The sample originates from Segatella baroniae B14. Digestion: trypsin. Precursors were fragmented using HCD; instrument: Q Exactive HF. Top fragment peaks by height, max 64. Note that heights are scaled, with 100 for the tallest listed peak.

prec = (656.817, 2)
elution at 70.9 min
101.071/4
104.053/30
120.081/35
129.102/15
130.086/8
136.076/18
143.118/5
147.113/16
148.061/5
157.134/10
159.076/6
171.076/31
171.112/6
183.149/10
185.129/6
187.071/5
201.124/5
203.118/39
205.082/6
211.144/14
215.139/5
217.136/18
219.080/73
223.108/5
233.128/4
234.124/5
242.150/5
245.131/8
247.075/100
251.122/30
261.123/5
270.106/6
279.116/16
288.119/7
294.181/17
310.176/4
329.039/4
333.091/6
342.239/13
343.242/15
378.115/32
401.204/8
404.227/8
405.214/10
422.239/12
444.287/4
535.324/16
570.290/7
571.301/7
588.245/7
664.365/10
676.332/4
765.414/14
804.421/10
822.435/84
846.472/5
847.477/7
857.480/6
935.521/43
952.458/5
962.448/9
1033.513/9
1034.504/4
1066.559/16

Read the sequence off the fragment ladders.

With a charge of 2+, the precursor at m/z 656.817 amounts to 1311.619 Da as a neutral molecule.

y series read C-terminus first; origin at water plus a proton (19.018):
y1 147.113: +128.095 = K
y2 294.181: +147.068 = F
y3 422.239: +128.058 = Q
y4 535.324: +113.085 = L/I
y5 664.365: +129.041 = E
y6 765.414: +101.049 = T
y7 822.435: +57.021 = G
y8 935.521: +113.086 = L/I
y9 1066.559: +131.038 = M
From the last y ion to the intact peptide (MH+): 246.07 = a gap that fits D + M (order open)

b ions: N-terminus first, starting mass one proton (1.007):
b2 247.075: +246.068 = a gap that fits D + M (order open)
b3 378.115: +131.040 = M

The steps fix [246.068 Da]MLGTELQFK, where a mass stands for residues that they leave open. L stands for leucine or isoleucine, which have the same mass.

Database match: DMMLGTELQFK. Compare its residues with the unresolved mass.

- DM: calculated 246.067, observed 246.068
Peptide mass: 1311.620 Da (calculated).

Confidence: almost certain
Fragment assignments:
mz,ion
101.071,Q immonium
104.053,M immonium
120.081,F immonium
129.102,y1-H2O+
130.086,y1-NH3+
143.118,int(LG-CO)
147.113,y1+
159.076,int(GT)
171.112,int(LG)
217.136,int(ML-CO)
219.080,a2+
242.150,int(LQ)
245.131,int(ML)
247.075,b2+
270.106,int(GTE-H2O)
288.119,int(GTE)
294.181,y2+
378.115,b3+
401.204,int(LGTE)
404.227,y3-H2O+
405.214,y3-NH3+
422.239,y3+
535.324,y4+
664.365,y5+
765.414,y6+
804.421,y7-H2O+
822.435,y7+
935.521,y8+
1066.559,y9+